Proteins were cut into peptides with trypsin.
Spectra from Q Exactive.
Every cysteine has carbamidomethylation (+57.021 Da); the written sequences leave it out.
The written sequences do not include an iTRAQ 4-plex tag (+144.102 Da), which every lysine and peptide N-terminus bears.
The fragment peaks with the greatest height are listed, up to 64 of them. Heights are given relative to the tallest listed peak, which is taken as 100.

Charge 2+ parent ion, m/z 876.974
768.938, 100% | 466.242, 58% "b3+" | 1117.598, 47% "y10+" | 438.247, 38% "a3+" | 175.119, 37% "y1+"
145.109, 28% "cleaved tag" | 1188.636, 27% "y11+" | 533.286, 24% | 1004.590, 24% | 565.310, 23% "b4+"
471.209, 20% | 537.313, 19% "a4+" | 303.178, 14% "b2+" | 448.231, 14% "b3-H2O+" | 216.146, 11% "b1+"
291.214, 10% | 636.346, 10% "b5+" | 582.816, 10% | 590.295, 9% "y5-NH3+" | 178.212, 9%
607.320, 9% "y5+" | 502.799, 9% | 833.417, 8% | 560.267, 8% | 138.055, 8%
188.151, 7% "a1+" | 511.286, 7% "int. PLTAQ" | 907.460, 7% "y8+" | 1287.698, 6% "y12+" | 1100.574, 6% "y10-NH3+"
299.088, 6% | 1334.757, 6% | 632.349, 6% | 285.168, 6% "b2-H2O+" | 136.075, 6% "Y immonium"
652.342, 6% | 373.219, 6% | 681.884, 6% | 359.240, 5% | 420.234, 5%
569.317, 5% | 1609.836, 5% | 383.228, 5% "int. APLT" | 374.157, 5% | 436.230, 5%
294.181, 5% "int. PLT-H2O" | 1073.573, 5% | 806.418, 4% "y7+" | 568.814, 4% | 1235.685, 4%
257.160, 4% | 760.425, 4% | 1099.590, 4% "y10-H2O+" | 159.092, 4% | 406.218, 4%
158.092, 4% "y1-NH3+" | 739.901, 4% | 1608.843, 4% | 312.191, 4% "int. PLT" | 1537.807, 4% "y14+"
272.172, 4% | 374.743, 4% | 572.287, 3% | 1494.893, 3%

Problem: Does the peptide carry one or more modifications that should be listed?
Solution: None.

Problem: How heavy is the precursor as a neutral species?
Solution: 1751.933 Da. Working: subtract the proton mass 1.00728 from the m/z, then multiply by 2.

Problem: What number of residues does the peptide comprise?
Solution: Number of residues: 15.

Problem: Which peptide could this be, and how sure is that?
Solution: ASYVAPLTAQPATYR, probability 0.99